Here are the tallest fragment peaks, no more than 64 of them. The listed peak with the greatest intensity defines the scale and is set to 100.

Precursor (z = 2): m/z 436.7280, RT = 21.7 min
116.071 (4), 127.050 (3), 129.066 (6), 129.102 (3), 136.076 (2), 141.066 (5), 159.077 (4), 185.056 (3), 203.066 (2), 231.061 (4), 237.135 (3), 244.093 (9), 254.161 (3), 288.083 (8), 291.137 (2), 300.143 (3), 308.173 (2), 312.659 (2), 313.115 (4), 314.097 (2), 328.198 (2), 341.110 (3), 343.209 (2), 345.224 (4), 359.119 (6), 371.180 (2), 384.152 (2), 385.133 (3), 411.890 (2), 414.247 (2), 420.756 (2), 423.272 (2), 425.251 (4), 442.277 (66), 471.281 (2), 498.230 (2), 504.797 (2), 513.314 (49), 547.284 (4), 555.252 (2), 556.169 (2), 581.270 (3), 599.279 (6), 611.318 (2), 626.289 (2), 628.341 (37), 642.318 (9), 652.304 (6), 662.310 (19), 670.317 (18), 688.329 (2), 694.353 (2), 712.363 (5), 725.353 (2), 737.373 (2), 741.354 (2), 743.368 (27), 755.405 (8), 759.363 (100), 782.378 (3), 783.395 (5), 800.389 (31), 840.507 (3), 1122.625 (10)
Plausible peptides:
1. LPDRETAA	99%
Modified residues: none | Elemental formula: C36H61N11O14 | Bond coverage: 6 of 7 | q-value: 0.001 | Protein: Prothrombin (F2, P00734) | Residues: 483-490 | Taxon: Homo sapiens | Precursor neutral mass: 871.441 Da | Residues the ladder does not order: R4-E5
Annotated peaks: {"759.363": "y(7)", "662.310": "y(6)", "670.317": "internal PDRETA", "755.405": "a(7)", "599.279": "internal PDRET", "712.363": "b(6)", "783.395": "b(7)", "547.284": "y(5)", "371.180": "y(7)-H2O++", "694.353": "b(6)-H2O", "611.318": "b(5)", "741.354": "y(7)-H2O", "498.230": "internal PDRE"}
Probably co-isolated: AGDDAPRAV (2+), giving b(2) 129.066, b(3) 244.093, y(3) 345.224, b(4) 359.119, y(4) 442.277, y(5) 513.314, y(6) 628.341, y(7) 743.368, y(8) 800.389

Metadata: The sample was taken from Homo sapiens. The sample: material: primary tumor tissue (rectum); clinical group: rectum adenocarcinoma; extract: HLA class I peptides (W6/32 immunoprecipitation). The peptides were not produced by a protease digestion step. These spectra were measured on Orbitrap Ascend.